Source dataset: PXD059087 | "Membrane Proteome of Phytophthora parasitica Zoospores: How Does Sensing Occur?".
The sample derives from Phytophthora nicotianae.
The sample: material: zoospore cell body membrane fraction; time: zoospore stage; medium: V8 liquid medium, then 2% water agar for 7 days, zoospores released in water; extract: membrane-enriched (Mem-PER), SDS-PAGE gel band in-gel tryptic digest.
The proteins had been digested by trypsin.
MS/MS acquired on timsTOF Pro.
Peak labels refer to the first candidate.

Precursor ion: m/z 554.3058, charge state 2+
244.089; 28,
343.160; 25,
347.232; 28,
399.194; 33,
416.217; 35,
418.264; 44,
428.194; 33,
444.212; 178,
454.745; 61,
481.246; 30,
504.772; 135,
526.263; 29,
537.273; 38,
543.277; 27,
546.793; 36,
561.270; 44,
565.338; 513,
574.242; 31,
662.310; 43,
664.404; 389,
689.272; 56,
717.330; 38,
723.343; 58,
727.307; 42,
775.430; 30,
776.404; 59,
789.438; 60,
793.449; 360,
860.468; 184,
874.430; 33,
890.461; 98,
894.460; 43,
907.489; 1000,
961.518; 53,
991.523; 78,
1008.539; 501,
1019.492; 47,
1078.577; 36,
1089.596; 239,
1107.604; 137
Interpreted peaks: internal NEV 343.160, y3 347.232, a4 416.217, y4 418.264, b4 444.212, y9 2+ 504.772, b5 543.277, y5 565.338, y6 664.404, y7-H2O 775.430, y7-NH3 776.404, y7 793.449, y8-NH3 890.461, y8 907.489, b9 961.518, y9-NH3 991.523, y9 1008.539, precursor 1107.604
Possible identities:
1) VTNEVFALSK: 99%
PTMs: none
Chemical formula: C50H82N12O16
Calculated mass: 1106.5972 Da
Matched intensity: 75%
Neutral mass: 1106.597 Da
Order not fixed by the main ion series: L8-S9